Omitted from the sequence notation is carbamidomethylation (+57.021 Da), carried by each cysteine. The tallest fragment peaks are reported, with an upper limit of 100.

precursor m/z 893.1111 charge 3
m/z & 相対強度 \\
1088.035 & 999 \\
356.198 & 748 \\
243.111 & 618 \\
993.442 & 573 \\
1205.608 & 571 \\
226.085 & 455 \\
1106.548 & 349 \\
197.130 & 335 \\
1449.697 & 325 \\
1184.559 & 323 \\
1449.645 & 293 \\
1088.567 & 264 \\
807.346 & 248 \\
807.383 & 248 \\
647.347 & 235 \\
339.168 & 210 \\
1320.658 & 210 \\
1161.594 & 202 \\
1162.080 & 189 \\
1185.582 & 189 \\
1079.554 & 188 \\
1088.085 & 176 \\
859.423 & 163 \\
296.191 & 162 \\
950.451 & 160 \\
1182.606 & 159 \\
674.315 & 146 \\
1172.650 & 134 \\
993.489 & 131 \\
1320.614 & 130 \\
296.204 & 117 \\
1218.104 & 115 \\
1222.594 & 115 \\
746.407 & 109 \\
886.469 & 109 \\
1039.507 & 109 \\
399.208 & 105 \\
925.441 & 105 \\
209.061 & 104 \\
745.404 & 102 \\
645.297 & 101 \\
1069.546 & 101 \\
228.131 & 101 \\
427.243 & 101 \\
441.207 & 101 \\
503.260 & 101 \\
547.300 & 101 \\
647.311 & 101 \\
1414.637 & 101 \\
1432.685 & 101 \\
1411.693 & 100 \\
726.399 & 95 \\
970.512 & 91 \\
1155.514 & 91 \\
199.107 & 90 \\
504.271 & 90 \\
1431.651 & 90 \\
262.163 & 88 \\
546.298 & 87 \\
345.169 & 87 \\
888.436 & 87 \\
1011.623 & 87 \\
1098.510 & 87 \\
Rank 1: NQLFPVVMNGKEDVLWCTELER (99%)
Share of listed intensity explained: 53%; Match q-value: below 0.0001; Measured neutral mass: 2676.311 Da
Fragment matches:
int. PV	197.130
b(2)-17	226.085
b(2)	243.111
b(3)-17	339.168
b(3)	356.198
int. PVVM	427.243
b(4)	503.260
y(4)	546.298
y(5)	647.347
y(6)	807.383
y(7)	993.442
y(17)(2+)	1039.507
y(18)(2+)	1088.035
y(8)	1106.548
y(19)(2+)	1161.594
y(9)	1205.608
y(20)(2+)	1218.104
y(10)	1320.614
y(11)-18	1431.651
y(11)	1449.645

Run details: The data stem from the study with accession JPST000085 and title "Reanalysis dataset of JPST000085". Organism of origin: Homo sapiens. Sample conditions: strain: 585A1 induced pluripotent stem cell line; material: cells. The peptides come from proteins digested with trypsin. The mass spectrometer used for acquisition was TripleTOF 5600.